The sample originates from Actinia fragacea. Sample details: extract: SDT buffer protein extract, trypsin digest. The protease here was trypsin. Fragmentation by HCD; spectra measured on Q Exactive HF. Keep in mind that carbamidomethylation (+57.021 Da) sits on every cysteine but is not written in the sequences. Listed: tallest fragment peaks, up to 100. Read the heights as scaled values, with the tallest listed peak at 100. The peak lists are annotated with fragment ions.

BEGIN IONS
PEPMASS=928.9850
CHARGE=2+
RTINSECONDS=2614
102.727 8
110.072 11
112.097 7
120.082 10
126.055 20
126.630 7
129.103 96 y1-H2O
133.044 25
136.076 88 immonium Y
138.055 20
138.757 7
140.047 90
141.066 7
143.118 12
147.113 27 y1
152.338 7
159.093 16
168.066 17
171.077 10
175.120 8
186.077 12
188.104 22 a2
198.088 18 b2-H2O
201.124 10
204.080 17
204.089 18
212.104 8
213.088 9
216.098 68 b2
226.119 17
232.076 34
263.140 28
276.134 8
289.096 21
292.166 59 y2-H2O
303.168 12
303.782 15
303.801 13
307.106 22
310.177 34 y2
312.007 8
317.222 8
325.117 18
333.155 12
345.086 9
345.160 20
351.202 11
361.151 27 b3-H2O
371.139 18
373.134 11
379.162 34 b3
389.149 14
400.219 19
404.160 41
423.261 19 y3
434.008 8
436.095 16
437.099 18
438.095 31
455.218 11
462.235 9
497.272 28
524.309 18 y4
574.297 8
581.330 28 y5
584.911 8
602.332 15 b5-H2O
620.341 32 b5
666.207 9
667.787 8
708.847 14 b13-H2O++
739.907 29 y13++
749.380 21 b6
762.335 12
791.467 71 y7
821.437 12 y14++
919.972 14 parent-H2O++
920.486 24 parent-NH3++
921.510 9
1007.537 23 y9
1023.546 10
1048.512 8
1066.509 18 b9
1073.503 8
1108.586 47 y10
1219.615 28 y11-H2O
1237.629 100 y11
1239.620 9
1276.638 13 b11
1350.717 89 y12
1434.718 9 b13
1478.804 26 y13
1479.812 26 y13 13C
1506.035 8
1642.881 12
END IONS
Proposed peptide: NTYKIETSEPLGTLYK
Estimated confidence: firm, 99%
Modified residues: none; Elemental formula: C84H133N19O28; Calculated mass: 1855.9567 Da; Mass error: -0.7 ppm; Matched intensity: 55%; Observed mass: 1855.955 Da; Order taken from the database: N1-T2, S8-E9, P10-L11